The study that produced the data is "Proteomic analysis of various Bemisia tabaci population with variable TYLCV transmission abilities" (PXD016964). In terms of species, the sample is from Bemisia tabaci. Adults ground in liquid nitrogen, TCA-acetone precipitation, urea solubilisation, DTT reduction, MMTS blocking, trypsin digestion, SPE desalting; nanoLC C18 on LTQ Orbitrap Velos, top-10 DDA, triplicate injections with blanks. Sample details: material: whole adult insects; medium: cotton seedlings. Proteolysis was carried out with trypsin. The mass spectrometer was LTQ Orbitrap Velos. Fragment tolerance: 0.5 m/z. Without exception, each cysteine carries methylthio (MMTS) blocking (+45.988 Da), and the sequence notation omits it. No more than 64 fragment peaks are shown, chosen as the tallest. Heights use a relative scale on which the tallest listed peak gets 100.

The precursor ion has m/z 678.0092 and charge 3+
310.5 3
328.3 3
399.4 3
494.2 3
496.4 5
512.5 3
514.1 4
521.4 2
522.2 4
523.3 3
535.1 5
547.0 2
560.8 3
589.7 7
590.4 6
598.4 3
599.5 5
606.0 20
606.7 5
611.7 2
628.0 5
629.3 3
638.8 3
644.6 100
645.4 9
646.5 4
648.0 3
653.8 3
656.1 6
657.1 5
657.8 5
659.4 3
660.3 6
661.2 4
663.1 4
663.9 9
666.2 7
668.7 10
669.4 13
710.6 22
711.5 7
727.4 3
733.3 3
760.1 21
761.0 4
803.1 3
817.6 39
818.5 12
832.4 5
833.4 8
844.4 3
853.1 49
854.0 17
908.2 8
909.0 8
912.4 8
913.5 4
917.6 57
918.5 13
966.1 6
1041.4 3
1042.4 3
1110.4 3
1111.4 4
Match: TPEADVAGLHEGKEYLFR, probability 0.99
Share of listed intensity explained: 53%
Cleavages seen: 9 of 17
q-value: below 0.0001
Source protein: non-specific serine/threonine protein kinase (BEMITA_LOCUS13833, A0A9P0AP93)
Species: Bemisia tabaci
Stretches of unproven order: A7-E11, G12-K13, Y15-R18
Peaks accounted for: 514.1 (b5), 560.8 (b11²⁺), 598.4 (y4), 644.6 (y17³⁺ or b13-H2O²⁺), 710.6 (y12²⁺), 727.4 (y5), 760.1 (y13²⁺), 817.6 (y14²⁺), 853.1 (y15²⁺), 912.4 (y7), 913.5 (y7+i), 917.6 (y16²⁺), 966.1 (y17²⁺)